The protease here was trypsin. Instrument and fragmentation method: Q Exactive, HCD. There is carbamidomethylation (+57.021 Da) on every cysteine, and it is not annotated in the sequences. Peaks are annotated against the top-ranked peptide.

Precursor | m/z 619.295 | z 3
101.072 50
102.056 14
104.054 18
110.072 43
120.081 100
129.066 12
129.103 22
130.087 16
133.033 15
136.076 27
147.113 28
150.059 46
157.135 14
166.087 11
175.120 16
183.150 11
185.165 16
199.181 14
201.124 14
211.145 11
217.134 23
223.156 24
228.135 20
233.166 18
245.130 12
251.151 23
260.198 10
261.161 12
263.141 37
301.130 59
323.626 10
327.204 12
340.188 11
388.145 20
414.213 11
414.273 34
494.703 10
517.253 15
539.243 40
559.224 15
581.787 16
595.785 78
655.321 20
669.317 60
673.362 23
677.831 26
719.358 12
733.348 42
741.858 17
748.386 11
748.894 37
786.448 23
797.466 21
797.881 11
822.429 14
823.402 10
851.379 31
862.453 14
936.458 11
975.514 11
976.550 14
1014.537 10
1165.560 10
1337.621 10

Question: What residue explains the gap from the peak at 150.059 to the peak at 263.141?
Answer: The spacing of 113.082 matches leucine or isoleucine (L/I), whose residue mass is 113.084.

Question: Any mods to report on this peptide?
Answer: Modifications to report: none.

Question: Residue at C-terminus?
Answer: Methionine [M].

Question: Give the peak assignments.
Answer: 150.059: y1 +M | 263.141: y2 +L | 301.130: b2 +YH | 414.213: b3 +L | 851.379: b7 | 539.243: b9(2+) +PE | 595.785: b10(2+) +L | 1337.621: b11 +F | 669.317: b11(2+) | 733.348: b12(2+) +Q | 223.156: internal HL-28 | 233.166: internal LF-28 | 251.151: internal HL | 261.161: internal LF | 340.188: internal PEL | 101.072: immonium Q | 102.056: immonium E | 104.054: immonium M | 110.072: immonium H | 120.081: immonium F | 136.076: immonium Y

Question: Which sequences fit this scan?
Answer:
* YHLENGHPELFQQLM (highly likely, 90%)